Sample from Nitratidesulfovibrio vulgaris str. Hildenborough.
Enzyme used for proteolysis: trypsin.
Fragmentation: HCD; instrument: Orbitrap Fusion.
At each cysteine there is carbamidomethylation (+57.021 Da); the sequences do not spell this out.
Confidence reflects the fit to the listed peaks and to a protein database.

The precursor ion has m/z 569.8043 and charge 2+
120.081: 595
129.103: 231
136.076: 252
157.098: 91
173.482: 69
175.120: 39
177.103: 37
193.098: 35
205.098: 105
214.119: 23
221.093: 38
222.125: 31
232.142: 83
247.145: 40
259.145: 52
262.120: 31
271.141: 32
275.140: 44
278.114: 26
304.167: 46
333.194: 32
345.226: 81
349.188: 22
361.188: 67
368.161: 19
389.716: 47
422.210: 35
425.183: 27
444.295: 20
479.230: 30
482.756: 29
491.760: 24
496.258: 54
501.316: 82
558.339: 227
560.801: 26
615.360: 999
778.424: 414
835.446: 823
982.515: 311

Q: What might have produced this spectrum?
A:
#1 GVFGYGGGVIGR: firm

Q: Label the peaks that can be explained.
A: [(615.360, "y7"), (835.446, "y9"), (120.081, "imm(F)"), (778.424, "y8"), (982.515, "y10"), (136.076, "imm(Y)"), (129.103, "a2"), (558.339, "y6"), (205.098, "internal FG"), (157.098, "b2"), (232.142, "y2"), (501.316, "y5"), (345.226, "y3"), (361.188, "b4"), (389.716, "y8^2+"), (304.167, "b3"), (247.145, "internal VF"), (175.120, "y1"), (221.093, "internal GY"), (177.103, "internal FG-28"), (193.098, "internal GY-28"), (333.194, "a4"), (271.141, "internal GGGV"), (425.183, "internal FGYG"), (278.114, "internal GYG"), (560.801, "precursor-18^2+"), (491.760, "y10^2+"), (214.119, "internal GGV"), (444.295, "y4"), (368.161, "internal FGY")]

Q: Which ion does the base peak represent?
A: At m/z 615.360 the ion is y7, which denotes the last 7 residues (GGGVIGR), charge 1+.